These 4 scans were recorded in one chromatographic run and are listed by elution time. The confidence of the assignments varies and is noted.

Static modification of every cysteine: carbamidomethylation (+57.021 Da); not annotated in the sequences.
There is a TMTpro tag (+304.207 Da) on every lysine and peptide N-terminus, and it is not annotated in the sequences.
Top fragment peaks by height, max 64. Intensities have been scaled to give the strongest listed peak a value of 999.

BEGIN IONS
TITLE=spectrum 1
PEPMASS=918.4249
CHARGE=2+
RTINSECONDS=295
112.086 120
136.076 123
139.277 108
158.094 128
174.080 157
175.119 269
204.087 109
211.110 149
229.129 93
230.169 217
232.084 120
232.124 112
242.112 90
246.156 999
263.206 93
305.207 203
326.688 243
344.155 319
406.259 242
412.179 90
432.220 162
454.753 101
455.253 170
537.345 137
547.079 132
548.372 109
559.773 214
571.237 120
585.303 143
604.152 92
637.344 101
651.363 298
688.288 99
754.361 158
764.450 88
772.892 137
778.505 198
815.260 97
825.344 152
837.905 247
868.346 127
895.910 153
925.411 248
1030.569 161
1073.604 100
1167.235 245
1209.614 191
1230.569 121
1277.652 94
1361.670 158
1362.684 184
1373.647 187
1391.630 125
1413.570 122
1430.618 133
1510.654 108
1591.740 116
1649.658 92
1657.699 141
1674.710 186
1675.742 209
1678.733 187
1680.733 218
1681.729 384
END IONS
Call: no peptide assigned

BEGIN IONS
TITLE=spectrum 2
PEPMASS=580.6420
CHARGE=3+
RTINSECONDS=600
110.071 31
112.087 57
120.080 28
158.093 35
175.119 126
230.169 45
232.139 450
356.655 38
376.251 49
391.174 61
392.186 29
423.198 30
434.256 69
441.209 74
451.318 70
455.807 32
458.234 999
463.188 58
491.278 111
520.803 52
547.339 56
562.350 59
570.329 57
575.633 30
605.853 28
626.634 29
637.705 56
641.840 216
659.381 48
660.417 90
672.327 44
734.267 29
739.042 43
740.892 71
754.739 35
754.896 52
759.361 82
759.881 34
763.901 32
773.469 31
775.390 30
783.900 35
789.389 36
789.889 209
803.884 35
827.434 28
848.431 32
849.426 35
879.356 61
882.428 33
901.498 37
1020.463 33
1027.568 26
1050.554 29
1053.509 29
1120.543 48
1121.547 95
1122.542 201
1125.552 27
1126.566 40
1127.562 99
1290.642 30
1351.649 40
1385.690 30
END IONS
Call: no confident match

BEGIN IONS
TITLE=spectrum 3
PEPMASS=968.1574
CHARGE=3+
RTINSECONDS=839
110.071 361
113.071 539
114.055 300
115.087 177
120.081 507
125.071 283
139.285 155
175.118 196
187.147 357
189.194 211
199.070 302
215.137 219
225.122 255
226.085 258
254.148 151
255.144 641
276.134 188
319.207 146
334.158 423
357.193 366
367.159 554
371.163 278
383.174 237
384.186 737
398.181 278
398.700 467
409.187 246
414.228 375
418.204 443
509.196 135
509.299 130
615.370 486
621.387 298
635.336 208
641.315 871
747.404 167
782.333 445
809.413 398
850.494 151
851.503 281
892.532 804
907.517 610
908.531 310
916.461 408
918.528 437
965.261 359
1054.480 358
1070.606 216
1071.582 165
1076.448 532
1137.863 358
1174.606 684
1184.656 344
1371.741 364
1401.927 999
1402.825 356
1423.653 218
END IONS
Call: unknown

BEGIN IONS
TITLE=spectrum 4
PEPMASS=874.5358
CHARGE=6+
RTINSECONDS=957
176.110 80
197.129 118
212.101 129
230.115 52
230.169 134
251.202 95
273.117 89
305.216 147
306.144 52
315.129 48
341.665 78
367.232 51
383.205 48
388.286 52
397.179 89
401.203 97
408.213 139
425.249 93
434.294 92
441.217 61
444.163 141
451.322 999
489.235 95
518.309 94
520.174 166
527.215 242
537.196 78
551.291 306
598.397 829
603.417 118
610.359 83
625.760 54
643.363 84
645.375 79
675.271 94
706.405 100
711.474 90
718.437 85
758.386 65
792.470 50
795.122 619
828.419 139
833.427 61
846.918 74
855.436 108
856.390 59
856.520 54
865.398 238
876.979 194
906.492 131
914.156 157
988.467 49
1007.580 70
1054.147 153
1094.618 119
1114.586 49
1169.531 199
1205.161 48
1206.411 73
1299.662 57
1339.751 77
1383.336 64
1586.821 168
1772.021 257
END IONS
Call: unassigned

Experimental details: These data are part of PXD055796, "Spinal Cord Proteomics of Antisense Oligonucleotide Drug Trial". The origin of the sample is Homo sapiens. Urea lysis, LysC/trypsin digestion, HLB desalting, TMT labelling with a pooled internal standard per batch, high-pH reversed-phase offline fractionation, nano C18 180-min gradient, data-dependent HCD MS/MS on Orbitrap Astral. Enzymatic digestion was performed using trypsin. Fragmentation by HCD; spectra measured on Orbitrap Astral.